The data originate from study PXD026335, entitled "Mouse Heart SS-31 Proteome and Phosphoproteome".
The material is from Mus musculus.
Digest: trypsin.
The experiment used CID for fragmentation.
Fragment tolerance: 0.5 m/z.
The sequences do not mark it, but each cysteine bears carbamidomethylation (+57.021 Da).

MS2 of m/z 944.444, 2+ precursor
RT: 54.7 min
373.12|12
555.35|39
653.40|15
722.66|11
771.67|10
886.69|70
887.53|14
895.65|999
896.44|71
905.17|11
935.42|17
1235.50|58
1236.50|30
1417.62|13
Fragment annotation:
| m/z | ion |
|---|---|
| 373.12 | y3 |
| 555.35 | y5-H3PO4 |
| 895.65 | precursor-H3PO4++ |
| 935.42 | b9-NH3 |
| 1235.50 | b12 |
| 1236.50 | b12 isotope |
| 1417.62 | b14-H3PO4 |
Best candidate: SCVPAPRPSAPDLS[+79.9663]PTR (0.90)
Modifications: phosphorylation on S14 | Elemental formula: C76H127N24O28PS | Calculated mass: 1886.8710 Da | Matched intensity: 85%